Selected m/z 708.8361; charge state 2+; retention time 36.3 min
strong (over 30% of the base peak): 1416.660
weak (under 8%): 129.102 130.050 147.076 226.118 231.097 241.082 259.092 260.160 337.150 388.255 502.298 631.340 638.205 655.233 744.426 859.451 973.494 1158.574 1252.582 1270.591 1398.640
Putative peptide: EEANNDLENKIQ [0.99]
Chemical formula: C57H93N17O25 | Calculated monoisotopic mass: 1415.6529 Da | Error: +3.4 ppm | Matched intensity: 93% | Protein: Keratin, type I cytoskeletal 9 (KRT9, P35527) | Precursor neutral mass: 1415.658 Da | Order taken from the database: A3-N4
Interpreted peaks:
147.076 y1
260.160 y2
388.255 y3
502.298 y4
631.340 y5
744.426 y6
859.451 y7
973.494 y8
1158.574 y10
259.092 b2
1270.591 b11
130.050 y1-NH3
241.082 b2-H2O
655.233 b6-H2O
1252.582 b11-H2O
231.097 a2
1416.660 parent

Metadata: Source organism: Homo sapiens. Sample details: run type: fraction series; strain: SK-N-MC expressing HLA-A*02:01; material: cells; health: Ewing sarcoma; treatment: untreated; extract: HLA class I peptides (bb7.2 immunoprecipitation); fraction: 6. Sample preparation did not include digestion with a protease. The measurements were made on Orbitrap Fusion.